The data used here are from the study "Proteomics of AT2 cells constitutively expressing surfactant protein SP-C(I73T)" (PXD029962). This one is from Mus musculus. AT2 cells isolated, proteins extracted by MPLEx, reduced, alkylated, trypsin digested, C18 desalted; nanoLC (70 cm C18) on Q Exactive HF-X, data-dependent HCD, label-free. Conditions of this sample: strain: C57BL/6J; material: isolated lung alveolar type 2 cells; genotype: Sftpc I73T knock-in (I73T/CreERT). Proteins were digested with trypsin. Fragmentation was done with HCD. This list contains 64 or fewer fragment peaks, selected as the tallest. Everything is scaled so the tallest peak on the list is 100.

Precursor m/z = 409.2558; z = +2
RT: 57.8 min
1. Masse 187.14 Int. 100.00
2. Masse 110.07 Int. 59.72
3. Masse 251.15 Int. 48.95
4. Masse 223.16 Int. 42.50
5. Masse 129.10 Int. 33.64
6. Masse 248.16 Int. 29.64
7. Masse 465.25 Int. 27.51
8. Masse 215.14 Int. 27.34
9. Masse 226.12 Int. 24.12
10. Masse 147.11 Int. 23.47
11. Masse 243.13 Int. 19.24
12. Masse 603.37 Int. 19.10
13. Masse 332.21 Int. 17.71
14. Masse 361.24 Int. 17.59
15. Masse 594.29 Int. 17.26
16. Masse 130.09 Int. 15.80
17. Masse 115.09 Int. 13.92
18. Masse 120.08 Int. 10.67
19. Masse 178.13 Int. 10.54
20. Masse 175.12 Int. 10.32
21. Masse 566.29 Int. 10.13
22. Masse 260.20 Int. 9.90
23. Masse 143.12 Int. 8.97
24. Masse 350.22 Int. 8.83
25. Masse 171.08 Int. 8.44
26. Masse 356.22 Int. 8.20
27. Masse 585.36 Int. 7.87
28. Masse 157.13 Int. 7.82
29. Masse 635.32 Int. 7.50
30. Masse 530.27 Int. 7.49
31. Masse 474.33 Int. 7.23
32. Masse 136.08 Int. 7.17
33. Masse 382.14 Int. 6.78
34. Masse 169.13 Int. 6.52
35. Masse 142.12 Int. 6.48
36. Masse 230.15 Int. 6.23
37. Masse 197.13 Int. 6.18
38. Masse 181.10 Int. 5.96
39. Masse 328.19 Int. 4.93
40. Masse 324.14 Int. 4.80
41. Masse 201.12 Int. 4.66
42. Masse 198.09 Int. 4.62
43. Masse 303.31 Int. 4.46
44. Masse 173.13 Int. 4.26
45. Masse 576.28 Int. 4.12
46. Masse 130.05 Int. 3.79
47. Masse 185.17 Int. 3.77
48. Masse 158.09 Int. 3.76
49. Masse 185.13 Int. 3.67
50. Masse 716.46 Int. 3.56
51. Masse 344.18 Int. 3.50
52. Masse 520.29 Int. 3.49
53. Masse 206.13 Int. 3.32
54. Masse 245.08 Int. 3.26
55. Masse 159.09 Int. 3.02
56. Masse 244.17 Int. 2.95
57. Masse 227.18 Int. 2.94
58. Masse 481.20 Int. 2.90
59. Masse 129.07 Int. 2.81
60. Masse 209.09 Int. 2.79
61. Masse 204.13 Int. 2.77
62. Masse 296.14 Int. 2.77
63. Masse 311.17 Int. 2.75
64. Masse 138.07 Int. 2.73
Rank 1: TLEILTK - near certain
Theoretical neutral mass: 816.4957 Da
Intensity explained: 40%
Bonds covered: 6 of 6
Measured neutral mass: 816.497 Da
Annotation:
y1: 147.11
y2: 248.16
y3: 361.24
y4: 474.33
y5: 603.37
y6: 716.46
b2: 215.14
b3: 344.18
y1-H2O: 129.10
y1-NH3: 130.09
y2-H2O: 230.15
y5-H2O: 585.36
y6-NH3^2+: 350.22
b2-H2O: 197.13
a2: 187.14
internal LEI: 356.22